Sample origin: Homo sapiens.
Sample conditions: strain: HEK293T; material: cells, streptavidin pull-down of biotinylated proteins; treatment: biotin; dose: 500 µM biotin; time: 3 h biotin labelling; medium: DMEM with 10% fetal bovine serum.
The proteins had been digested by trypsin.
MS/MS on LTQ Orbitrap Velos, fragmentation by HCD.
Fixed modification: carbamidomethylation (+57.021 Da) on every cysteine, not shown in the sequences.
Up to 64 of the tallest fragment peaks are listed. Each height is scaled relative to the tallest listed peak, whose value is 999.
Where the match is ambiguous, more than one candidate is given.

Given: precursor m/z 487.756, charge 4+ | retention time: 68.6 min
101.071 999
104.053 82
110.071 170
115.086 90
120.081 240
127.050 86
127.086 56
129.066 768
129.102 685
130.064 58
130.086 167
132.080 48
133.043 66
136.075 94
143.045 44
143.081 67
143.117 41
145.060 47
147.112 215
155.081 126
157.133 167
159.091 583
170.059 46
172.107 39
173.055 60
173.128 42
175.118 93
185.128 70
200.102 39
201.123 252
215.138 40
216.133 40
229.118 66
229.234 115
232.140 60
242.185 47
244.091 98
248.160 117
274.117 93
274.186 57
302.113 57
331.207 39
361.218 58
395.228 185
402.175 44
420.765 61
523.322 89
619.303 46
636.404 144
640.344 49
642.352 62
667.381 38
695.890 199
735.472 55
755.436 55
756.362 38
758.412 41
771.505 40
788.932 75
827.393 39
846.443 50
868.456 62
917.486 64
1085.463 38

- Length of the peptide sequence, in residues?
  It has 18 residues.

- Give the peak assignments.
  y1 = 147.112 | y2 = 248.160 | y3 = 395.228 | y4 = 523.322 | y5 = 636.404 | y6 = 735.472 | y11(2+) = 667.381 | y12(2+) = 695.890 | y13(2+) = 788.932 | y14(2+) = 846.443 | b2 = 129.066 | b3 = 200.102 | b11 = 1085.463 | y1-H2O = 129.102 | y1-NH3 = 130.086 | a2 = 101.071 | a3 = 172.107 | internal AA-CO = 115.086 | internal AA = 143.081 | internal GD-CO = 145.060 | internal GD = 173.055 | internal LK = 242.185 | internal AGD = 244.091 | internal DW-CO = 274.117 | internal DW = 302.113 | immonium F = 120.081 | immonium W = 159.091

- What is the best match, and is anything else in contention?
  1. GAAGDWGERANQVLKFTK, secure, 99%